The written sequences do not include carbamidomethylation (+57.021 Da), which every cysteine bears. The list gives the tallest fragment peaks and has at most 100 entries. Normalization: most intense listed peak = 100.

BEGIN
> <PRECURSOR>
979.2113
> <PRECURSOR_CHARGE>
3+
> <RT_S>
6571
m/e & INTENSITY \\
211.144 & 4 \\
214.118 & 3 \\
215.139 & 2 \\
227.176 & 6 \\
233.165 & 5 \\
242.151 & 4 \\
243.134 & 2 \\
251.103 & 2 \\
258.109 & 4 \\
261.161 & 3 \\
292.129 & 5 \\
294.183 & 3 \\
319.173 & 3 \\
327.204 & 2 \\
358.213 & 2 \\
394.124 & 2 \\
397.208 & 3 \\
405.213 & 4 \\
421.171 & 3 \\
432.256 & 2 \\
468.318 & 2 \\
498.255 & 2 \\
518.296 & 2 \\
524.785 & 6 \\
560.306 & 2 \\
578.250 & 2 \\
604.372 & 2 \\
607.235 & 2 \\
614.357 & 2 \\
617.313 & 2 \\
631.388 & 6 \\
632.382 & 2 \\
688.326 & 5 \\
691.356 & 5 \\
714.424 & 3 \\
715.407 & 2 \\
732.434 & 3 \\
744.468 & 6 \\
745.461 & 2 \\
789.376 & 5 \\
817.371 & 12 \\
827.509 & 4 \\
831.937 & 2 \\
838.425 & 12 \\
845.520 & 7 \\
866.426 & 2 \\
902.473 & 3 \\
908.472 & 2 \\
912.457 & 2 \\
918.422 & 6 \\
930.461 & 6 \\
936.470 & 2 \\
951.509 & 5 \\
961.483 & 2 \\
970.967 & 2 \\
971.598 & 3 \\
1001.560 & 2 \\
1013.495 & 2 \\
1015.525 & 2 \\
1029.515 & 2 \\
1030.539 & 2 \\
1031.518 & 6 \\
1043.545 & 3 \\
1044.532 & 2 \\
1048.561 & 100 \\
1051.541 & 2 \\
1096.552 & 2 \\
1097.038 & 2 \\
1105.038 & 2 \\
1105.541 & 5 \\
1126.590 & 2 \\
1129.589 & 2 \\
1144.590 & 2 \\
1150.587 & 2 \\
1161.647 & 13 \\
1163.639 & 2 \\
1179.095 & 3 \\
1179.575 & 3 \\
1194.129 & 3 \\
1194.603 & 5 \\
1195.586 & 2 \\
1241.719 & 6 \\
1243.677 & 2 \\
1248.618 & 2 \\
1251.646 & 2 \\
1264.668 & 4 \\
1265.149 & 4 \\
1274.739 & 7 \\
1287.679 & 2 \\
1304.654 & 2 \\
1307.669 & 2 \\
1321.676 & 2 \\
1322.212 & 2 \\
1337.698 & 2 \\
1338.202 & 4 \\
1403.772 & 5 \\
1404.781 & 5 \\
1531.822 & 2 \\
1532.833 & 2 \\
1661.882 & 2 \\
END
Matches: {"LILQYLTPLGEYQELLPIFMQLGSR": "99%"}
Modified residues: none; Monoisotopic mass: 2934.5929 Da; Explained intensity: 61%; Backbone bonds with an ion: 16 of 24; Organism: Homo sapiens; Measured neutral mass: 2934.612 Da; Order not fixed by the main ion series: L3-Q4, P8-E11, M20-Q21, G23-R25
Assigned peaks: 211.144 is internal-PL | 215.139 is internal-LT | 227.176 is b(2) | 233.165 is internal-IF-CO | 242.151 is internal-LQ | 243.134 is internal-EL | 258.109 is internal-QE | 261.161 is internal-IF | 292.129 is internal-QY | 319.173 is y(3) | 358.213 is internal-PIF | 397.208 is internal-PLGE | 405.213 is internal-LQY | 421.171 is internal-EYQ | 432.256 is y(4) | 468.318 is b(4) | 518.296 is internal-ILQY | 524.785 is y(9)++ | 614.357 is b(5)-NH3 | 617.313 is internal-PIFMQ | 631.388 is b(5) | 688.326 is internal-PLGEYQ | 691.356 is y(6) | 744.468 is b(6) | 827.509 is b(7)-H2O | 838.425 is y(7) | 845.520 is b(7) | 951.509 is y(8) | 1048.561 is y(9) | 1161.647 is y(10) | 1241.719 is b(11) | 1274.739 is y(11) | 1403.772 is y(12) | 1404.781 is b(12) | 1531.822 is y(13) | 1532.833 is b(13) | 1661.882 is b(14)

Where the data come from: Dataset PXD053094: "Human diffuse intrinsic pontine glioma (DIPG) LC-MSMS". The sample material stems from Homo sapiens. Recorded for this sample: material: anti-Flag immunoprecipitate from whole-cell lysate; extract: Flag affinity pull-down, SDS-PAGE gel bands. Protease: trypsin. The mass spectrometer used was Q Exactive HF, with HCD as the fragmentation method.